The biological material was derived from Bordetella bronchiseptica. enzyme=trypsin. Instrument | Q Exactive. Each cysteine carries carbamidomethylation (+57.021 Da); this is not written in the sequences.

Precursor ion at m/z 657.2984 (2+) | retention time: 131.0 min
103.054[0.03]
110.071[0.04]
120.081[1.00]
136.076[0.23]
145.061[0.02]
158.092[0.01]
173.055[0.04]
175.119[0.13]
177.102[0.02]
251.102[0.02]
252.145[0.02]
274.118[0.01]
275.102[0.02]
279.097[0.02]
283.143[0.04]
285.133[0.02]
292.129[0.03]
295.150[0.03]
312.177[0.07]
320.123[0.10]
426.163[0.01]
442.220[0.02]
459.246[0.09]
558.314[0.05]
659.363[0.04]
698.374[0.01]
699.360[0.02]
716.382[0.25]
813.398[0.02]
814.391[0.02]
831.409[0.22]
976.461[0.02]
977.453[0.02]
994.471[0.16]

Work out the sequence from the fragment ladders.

The precursor, m/z 657.2984 with charge state 2+, has neutral mass 1312.582 Da.

y ladder (C-terminus first), start = water + proton (19.018):
y1 175.119: +156.101 = R
y2 312.177: +137.058 = H
y3 459.246: +147.069 = F
y4 558.314: +99.068 = V
y5 659.363: +101.049 = T
y6 716.382: +57.019 = G
y7 831.409: +115.027 = D
y8 994.471: +163.062 = Y
From the final y ion to the whole peptide (MH+): 319.12 = a gap, left open

The b series goes from the N-terminus, and its starting value is a proton (1.007):
b2 173.055: +172.048 = perhaps D + G (order unknown)
b3 320.123: +147.068 = F

Together the steps give (172.048 Da)FYDGTVFHR, with each open stretch written as its mass.

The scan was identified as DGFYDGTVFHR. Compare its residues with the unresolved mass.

DG weighs 172.048, for the gap of 172.048.
Whole peptide: calculated 1312.584 Da, measured 1312.582.

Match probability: 99%
Labelled peaks: 110.071 H immonium, 120.081 F immonium, 136.076 Y immonium, 145.061 a2+, 158.092 y1-NH3+, 173.055 b2+, 175.119 y1+, 251.102 int YD-CO, 279.097 int YD, 285.133 int FH, 292.129 a3+, 295.150 y2-NH3+, 312.177 y2+, 320.123 b3+, 426.163 int FYD, 442.220 y3-NH3+, 459.246 y3+, 558.314 y4+, 659.363 y5+, 698.374 y6-H2O+, 699.360 y6-NH3+, 716.382 y6+, 813.398 y7-H2O+, 814.391 y7-NH3+, 831.409 y7+, 976.461 y8-H2O+, 977.453 y8-NH3+, 994.471 y8+